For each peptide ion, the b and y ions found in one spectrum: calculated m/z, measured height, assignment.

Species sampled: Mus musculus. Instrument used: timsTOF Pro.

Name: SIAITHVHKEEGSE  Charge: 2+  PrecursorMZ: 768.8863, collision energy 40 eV
486.292 42 b5
550.199 40 y5
623.351 77 b6
678.294 58 y6
722.420 100 b7
815.353 82 y7
859.478 98 b8
987.573 18 b9
1051.480 50 y9

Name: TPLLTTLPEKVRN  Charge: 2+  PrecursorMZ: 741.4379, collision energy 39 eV
312.192 80 b3
425.276 36 b4
516.325 93 y4
526.324 100 b5
627.371 70 b6
645.368 45 y5
740.455 93 b7
742.421 58 y6
837.508 68 b8
855.505 61 y7
956.552 58 y8
1057.600 62 y9

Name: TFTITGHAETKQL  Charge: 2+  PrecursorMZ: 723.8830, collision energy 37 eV
350.171 100 b3
388.255 43 y3
489.303 23 y4
618.346 49 y5
621.324 21 b6
689.383 53 y6
758.383 45 b7
826.442 90 y7
829.420 50 b8
883.463 37 y8
958.463 63 b9
984.511 41 y9
1097.595 47 y10

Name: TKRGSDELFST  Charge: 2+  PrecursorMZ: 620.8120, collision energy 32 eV
354.166 29 y3
596.293 56 y5
645.331 7 b6
774.374 47 b7
798.352 26 y7
887.458 100 b8
1011.474 51 y9
1034.526 38 b9